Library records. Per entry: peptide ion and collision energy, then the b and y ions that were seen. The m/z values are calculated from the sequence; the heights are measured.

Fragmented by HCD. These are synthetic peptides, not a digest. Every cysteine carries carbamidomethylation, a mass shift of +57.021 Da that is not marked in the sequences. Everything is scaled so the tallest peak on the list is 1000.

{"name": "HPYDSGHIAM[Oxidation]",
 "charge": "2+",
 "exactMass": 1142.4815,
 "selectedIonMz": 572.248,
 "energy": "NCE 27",
 "mz": [166.053, 235.119, 237.090, 350.174, 397.664, 454.206, 487.233, 489.725, 503.719, 513.209, 544.255, 631.287, 657.263, 746.314, 794.322, 907.406, 909.377, 978.443, 1006.430],
 "ab": [430, 760, 800, 170, 1000, 520, 40, 690, 970, 40, 30, 110, 220, 140, 540, 330, 460, 80, 640],
 "ann": ["y1+", "b2+", "y2+", "y3+", "b7++", "b8++", "y4+", "b9++", "y9++", "b4+", "y5+", "y6+", "b6+", "y7+", "b7+", "b8+", "y8+", "b9+", "y9+"]}

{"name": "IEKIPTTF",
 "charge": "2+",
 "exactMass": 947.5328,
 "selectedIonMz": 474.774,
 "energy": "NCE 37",
 "mz": [166.086, 243.134, 267.134, 368.182, 371.229, 465.234, 484.313, 578.318, 682.413, 706.413, 835.456],
 "ab": [1000, 140, 320, 50, 210, 600, 240, 40, 30, 100, 80],
 "ann": ["y1+", "b2+", "y2+", "y3+", "b3+", "y4+", "b4+", "y5+", "b6+", "y6+", "y7+"]}

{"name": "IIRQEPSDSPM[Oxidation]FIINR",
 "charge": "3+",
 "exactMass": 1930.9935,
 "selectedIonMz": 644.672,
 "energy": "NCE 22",
 "mz": [175.119, 227.175, 289.162, 369.219, 383.277, 402.246, 412.735, 453.747, 470.248, 497.263, 513.764, 515.330, 554.776, 562.291, 635.808, 640.378, 646.819, 662.398, 709.343, 765.885, 809.434, 822.427, 824.462, 853.420, 906.487, 939.489, 993.519, 1026.521, 1108.546],
 "ab": [30, 20, 80, 20, 10, 200, 20, 1000, 120, 180, 290, 130, 10, 30, 150, 230, 200, 210, 130, 80, 80, 30, 60, 80, 250, 130, 40, 450, 20],
 "ann": ["y1+", "b2+", "y2+", "b6++", "b3+", "y3+", "b7++", "y7++", "b8++", "y8++", "b9++", "y4+", "y9++", "b10++", "b11++", "b5+", "y11++", "y5+", "b12++", "b13++", "y6+", "b14++", "b7+", "y14++", "y7+", "b8+", "y8+", "b9+", "y9+"]}

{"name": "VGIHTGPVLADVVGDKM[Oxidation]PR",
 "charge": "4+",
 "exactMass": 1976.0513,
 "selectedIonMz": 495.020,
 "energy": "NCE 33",
 "mz": [157.097, 175.119, 272.172, 274.155, 283.158, 331.685, 360.179, 381.219, 406.217, 407.240, 409.713, 419.207, 437.761, 459.247, 471.590, 508.288, 516.761, 530.793, 547.302, 552.279, 565.309, 569.966, 580.327, 608.821, 626.668, 658.356, 662.362, 706.882, 719.350, 735.393, 761.430, 785.917, 818.419, 874.515, 917.487, 1032.514, 1060.579, 1103.551, 1216.635],
 "ab": [50, 50, 120, 40, 30, 100, 240, 40, 10, 100, 460, 80, 20, 330, 40, 90, 470, 10, 500, 980, 500, 120, 30, 570, 100, 100, 320, 50, 1000, 90, 690, 110, 550, 90, 70, 70, 70, 70, 10],
 "ann": ["b2+", "y1+", "y2+", "y4++", "b6++", "b7++", "y6++", "b8++", "y11+++", "b4+", "y7++", "y3+", "b9++", "y8++", "y13+++", "b5+", "y9++", "b11++", "y4+", "y10++", "b6+", "y16+++", "b12++", "y11++", "y18+++", "y12++", "b7+", "y13++", "y6+", "y14++", "b8+", "y15++", "y7+", "b9+", "y8+", "y9+", "b11+", "y10+", "y11+"]}